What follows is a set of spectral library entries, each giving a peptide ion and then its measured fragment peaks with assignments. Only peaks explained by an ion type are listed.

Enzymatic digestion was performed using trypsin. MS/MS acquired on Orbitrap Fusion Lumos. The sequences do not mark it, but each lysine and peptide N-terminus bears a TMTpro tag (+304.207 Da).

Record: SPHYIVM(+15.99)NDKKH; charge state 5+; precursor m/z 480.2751
110.071: 0.71 (immonium H)
156.077: 0.39 (y1+)
294.693: 0.06 (y2++)
305.214: 0.34 (cleaved tag)
313.683: 1.00 (b3++)
392.247: 0.79 (b1+)
395.215: 0.65 (b4++)
451.756: 0.22 (b5++)
467.478: 0.17 (precursor-CH4SO^5)
467.679: 0.16 (precursor-CH4SO^5 iso1)
489.299: 0.10 (b2+)
501.289: 0.13 (b6++)
510.844: 0.12 (y3++)
568.361: 0.12 (y4++)
588.380: 0.14 (y2+)
625.380: 0.11 (y5++)
626.359: 0.17 (b3+)
789.426: 0.06 (b4+)
Conf.: 99%

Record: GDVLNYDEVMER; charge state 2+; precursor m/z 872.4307
287.134: 0.06 (y2-NH3+)
304.161: 0.06 (y2+)
305.214: 0.22 (cleaved tag)
418.173: 0.11 (y3-NH3+)
435.201: 0.09 (y3+)
477.262: 0.39 (b2+)
534.268: 0.24 (y4+)
576.331: 0.24 (b3+)
645.302: 0.05 (y5-H2O+)
663.311: 1.00 (y5+)
689.415: 0.24 (b4+)
778.341: 0.08 (y6+)
803.456: 0.31 (b5+)
941.403: 0.11 (y7+)
966.523: 0.06 (b6+)
1038.413: 0.07 (y8-NH3+)
1055.440: 0.16 (y8+)
1064.524: 0.05 (b7-NH3+)
1081.545: 0.26 (b7+)
1168.530: 0.18 (y9+)
1210.589: 0.17 (b8+)
1267.595: 0.65 (y10+)
1309.660: 0.10 (b9+)
1382.619: 0.07 (y11+)
Conf.: 99%

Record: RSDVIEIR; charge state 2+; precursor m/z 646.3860
175.119: 0.20 (y1+)
271.176: 0.05 (y2-NH3+)
288.203: 0.63 (y2+)
305.216: 0.02 (cleaved tag)
381.725: 0.02 (b4++)
438.268: 0.04 (b5++)
461.316: 0.04 (b1+)
502.788: 0.14 (b6++)
530.331: 0.02 (y4+)
559.330: 0.04 (b7++)
629.401: 0.22 (y5+)
637.380: 0.12 (precursor-H2O++)
637.873: 1.00 (precursor-NH3++)
663.375: 0.23 (b3+)
727.398: 0.02 (y6-NH3+)
744.424: 0.03 (y6+)
745.412: 0.06 (b4-NH3+)
762.443: 0.04 (b4+)
831.455: 0.08 (y7+)
847.536: 0.03 (a5+)
858.496: 0.04 (b5-NH3+)
875.526: 0.05 (b5+)
976.574: 0.22 (a6+)
987.543: 0.07 (b6-NH3+)
1004.570: 0.58 (b6+)
Conf.: 99%

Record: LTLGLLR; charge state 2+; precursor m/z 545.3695
158.092: 0.08 (y1-NH3+)
175.118: 0.67 (y1+)
271.176: 0.22 (y2-NH3+)
284.197: 0.05 (internal LGL)
288.203: 0.05 (y2+)
305.213: 0.09 (cleaved tag)
384.259: 0.07 (y3-NH3+)
385.244: 0.07 (internal TLGL)
390.303: 0.10 (a1+)
418.298: 0.26 (b1+)
441.282: 0.09 (y4-NH3+)
458.307: 0.10 (y4+)
501.334: 0.07 (b2-H2O+)
519.346: 0.24 (b2+)
536.362: 0.08 (precursor-H2O++)
554.364: 0.06 (y5-NH3+)
571.392: 0.11 (y5+)
632.430: 0.14 (b3+)
655.410: 0.09 (y6-NH3+)
672.438: 0.25 (y6+)
689.451: 1.00 (b4+)
774.542: 0.14 (a5+)
802.534: 0.65 (b5+)
Conf.: 99%

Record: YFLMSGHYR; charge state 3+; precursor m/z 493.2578
120.081: 0.31 (immonium F)
238.124: 0.09 (y3++)
266.635: 0.06 (y4++)
282.119: 0.12 (internal SGH)
305.214: 0.25 (cleaved tag)
310.151: 0.08 (y5++)
338.181: 0.12 (y2+)
413.160: 0.06 (internal MSGH)
440.283: 0.17 (a1+)
468.278: 0.93 (b1+)
475.240: 0.09 (y3+)
532.261: 0.30 (y4+)
587.349: 0.19 (a2+)
602.268: 0.09 (y5-NH3+)
615.346: 1.00 (b2+)
619.294: 0.86 (y5+)
700.435: 0.10 (a3+)
728.430: 0.36 (b3+)
732.321: 0.05 (y6-H2O+)
733.308: 0.09 (y6-NH3+)
750.334: 0.51 (y6+)
863.419: 0.12 (y7+)
1010.485: 0.05 (y8+)
Conf.: 99%

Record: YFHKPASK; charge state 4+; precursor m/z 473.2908
110.071: 0.81 (immonium H)
305.214: 0.89 (cleaved tag)
353.725: 0.11 (y4++)
376.705: 0.07 (b3++)
395.574: 0.12 (b4+++)
440.281: 0.10 (a1+)
451.320: 0.48 (y1+)
468.277: 0.61 (b1+)
538.351: 0.48 (y2+)
569.875: 0.09 (y5++)
587.349: 0.22 (a2+)
592.856: 0.27 (b4++)
609.389: 0.41 (y3+)
615.346: 1.00 (b2+)
706.442: 0.52 (y4+)
724.413: 0.10 (a3+)
752.402: 0.14 (b3+)
Conf.: 99%